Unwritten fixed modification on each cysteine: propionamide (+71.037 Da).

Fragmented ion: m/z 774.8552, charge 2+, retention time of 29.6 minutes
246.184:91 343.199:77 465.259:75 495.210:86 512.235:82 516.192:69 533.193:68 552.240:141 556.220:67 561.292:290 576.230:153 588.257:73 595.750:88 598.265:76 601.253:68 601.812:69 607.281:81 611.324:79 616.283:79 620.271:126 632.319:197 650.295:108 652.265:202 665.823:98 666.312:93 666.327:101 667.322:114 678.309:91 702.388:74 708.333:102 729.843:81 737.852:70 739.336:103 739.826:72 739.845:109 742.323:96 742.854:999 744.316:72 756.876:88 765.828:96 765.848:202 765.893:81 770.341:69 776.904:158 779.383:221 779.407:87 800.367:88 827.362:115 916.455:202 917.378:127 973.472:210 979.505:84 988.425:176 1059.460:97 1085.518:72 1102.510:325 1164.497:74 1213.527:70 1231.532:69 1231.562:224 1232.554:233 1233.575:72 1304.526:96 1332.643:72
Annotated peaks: 742.854: precursor-64^2, 1102.510: y(10), 561.292: y(5), 1231.562: y(11), 779.383: y(7), 973.472: y(9), 652.265: b(12)^2, 765.848: precursor-18^2, 916.455: y(8), 632.319: y(6), 988.425: b(9), 576.230: b(5), 917.378: b(8), 739.845: y(13)^2 isotope, 739.336: y(13)^2, 666.327: y(12)^2 isotope, 665.823: y(12)^2, 1059.460: b(10), 246.184: y(2), 512.235: b(5)-64, 607.281: y(11)-18^2, 616.283: y(11)^2, 343.199: y(3)-18, 1213.527: y(11)-18
ID: AM[Oxidation]VEEGHFAAEDVK
Confidence: very high, 99%
Runners-up: none close
Mods: oxidation on M2
Calculated monoisotopic mass: 1547.6926 Da
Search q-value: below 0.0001
Protein: Spectrin alpha chain, non-erythrocytic 1 (SPTAN1, Q13813)
Location: 849-862
Organism: Homo sapiens
Precursor neutral mass: 1547.696 Da
Specificity: one end was not made by the enzyme
Residues the ladder does not order: E11-D12, V13-K14

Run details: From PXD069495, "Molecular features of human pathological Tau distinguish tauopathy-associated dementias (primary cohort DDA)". Taxon: Homo sapiens. Sample conditions: material: cerebral cortex; clinical group: chronic traumatic encephalopathy; extract: sarkosyl-insoluble fraction. The sample was digested using trypsin. For these measurements the instrument was timsTOF Pro.